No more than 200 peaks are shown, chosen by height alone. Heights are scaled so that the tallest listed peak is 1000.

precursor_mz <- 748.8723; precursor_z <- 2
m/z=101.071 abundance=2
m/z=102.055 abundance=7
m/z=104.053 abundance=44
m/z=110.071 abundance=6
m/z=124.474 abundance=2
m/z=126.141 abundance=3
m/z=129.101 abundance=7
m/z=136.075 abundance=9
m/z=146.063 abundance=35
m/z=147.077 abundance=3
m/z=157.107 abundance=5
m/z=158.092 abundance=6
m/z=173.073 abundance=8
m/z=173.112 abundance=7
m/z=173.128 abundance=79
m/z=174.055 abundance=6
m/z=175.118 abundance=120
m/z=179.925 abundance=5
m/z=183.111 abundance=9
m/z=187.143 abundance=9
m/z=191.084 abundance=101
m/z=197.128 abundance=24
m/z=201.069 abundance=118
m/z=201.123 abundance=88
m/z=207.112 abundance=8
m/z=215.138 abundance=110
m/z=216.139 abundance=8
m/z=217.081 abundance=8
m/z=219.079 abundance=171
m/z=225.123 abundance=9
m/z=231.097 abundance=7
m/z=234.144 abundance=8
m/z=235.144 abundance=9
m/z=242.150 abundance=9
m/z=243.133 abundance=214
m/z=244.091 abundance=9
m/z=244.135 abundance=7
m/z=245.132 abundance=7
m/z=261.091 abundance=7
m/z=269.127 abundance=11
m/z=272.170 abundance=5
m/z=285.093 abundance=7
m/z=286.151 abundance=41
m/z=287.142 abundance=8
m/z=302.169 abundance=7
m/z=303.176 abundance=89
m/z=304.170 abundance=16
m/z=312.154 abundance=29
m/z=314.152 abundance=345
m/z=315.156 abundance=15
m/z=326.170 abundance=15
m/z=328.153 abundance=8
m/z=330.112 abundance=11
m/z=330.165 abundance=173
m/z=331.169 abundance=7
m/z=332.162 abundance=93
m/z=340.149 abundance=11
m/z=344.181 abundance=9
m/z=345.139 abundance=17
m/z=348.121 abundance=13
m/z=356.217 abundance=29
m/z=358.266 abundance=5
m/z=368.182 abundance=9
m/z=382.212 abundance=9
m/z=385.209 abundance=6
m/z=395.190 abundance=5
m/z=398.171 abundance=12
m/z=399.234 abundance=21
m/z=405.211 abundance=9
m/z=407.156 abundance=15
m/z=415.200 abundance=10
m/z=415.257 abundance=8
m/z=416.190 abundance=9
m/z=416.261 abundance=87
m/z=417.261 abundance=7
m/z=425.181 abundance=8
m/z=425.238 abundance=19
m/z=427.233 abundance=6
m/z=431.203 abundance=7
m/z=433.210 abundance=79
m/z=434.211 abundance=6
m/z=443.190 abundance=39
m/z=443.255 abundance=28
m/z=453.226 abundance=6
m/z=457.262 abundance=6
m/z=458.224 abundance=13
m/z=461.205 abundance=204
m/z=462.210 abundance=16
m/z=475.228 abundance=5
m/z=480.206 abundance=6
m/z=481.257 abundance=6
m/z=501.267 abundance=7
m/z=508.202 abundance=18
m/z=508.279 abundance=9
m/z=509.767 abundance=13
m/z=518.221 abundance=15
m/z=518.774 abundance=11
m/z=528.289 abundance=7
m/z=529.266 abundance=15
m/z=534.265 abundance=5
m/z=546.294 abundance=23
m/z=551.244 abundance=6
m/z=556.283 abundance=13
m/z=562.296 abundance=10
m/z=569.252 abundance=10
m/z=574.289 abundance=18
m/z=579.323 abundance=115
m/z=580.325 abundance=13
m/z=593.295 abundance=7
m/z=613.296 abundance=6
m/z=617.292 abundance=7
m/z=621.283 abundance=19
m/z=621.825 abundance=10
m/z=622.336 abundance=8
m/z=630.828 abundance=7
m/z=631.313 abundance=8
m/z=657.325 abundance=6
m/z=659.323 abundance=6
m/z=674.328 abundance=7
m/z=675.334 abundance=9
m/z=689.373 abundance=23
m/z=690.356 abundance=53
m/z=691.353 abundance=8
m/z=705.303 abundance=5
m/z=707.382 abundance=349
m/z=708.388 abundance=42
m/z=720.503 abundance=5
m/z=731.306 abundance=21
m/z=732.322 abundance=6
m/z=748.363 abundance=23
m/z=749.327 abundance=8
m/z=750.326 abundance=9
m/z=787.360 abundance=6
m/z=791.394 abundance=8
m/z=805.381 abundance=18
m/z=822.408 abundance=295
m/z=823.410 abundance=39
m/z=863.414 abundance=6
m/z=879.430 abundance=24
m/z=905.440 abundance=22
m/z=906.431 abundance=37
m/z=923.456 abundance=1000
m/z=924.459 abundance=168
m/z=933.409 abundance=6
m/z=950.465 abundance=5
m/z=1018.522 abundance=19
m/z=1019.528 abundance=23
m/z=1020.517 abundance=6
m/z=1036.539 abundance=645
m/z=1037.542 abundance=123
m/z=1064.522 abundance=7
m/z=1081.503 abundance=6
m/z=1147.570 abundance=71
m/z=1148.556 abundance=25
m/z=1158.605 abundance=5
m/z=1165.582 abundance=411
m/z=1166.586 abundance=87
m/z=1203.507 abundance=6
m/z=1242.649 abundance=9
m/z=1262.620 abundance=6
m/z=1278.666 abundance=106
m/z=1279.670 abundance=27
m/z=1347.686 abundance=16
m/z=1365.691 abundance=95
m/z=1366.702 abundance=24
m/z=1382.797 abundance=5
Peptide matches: {"MSLEITDQYLQR": "99%"}
Elemental formula: C64H105N17O22S
Monoisotopic mass: 1495.7341 Da
Explained intensity: 90%
Bond coverage: 11 of 11
Interpreted peaks: 175.118 y1, 303.176 y2, 416.261 y3, 579.323 y4, 707.382 y5, 822.408 y6, 923.456 y7, 1036.539 y8, 518.774 y8^2, 1165.582 y9, 1278.666 y10, 1365.691 y11, 219.079 b2, 332.162 b3, 461.205 b4, 574.289 b5, 675.334 b6, 157.107 y1-H2O, 158.092 y1-NH3, 286.151 y2-NH3, 399.234 y3-NH3, 562.296 y4-NH3, 690.356 y5-NH3, 805.381 y6-NH3, 905.440 y7-H2O, 906.431 y7-NH3, 453.226 y7-H2O^2, 1018.522 y8-H2O, 509.767 y8-H2O^2, 1147.570 y9-H2O, 1148.556 y9-NH3, 630.828 y10-H2O^2, 1347.686 y11-H2O, 201.069 b2-H2O, 314.152 b3-H2O, 443.190 b4-H2O, 556.283 b5-H2O, 657.325 b6-H2O, 191.084 a2, 304.170 a3, 433.210 a4, 546.294 a5, 173.128 internal SL-CO, 183.111 internal SL-H2O, 187.143 internal IT-CO, 197.128 internal IT-H2O, 201.123 internal SL, 215.138 internal IT, 217.081 internal TD, 225.123 internal LE-H2O, 242.150 internal LQ, 243.133 internal LE, 244.091 internal DQ, 312.154 internal SLE-H2O, 326.170 internal EIT-H2O, 330.165 internal SLE, 344.181 internal EIT, 345.139 internal TDQ, 356.217 internal LEI, 405.211 internal QYL, 407.156 internal DQY, 457.262 internal LEIT, 458.224 internal ITDQ, 508.202 internal TDQY, 101.071 immonium Q, 102.055 immonium E, 104.053 immonium M, 136.075 immonium Y, 216.139 internal IT+i, 244.135 internal LE+i, 315.156 b3-H2O+i, 331.169 internal SLE+i, 417.261 y3+i, 434.211 a4+i, 462.210 b4+i, 580.325 y4+i, 691.353 y5-NH3+i, 708.388 y5+i, 823.410 y6+i, 924.459 y7+i, 1019.528 y8-H2O+i, 1037.542 y8+i, 1166.586 y9+i, 1279.670 y10+i, 1366.702 y11+i

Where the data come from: Sample details: run type: standard. MS2 fragmentation method: HCD. Sample: chemically synthesised peptides.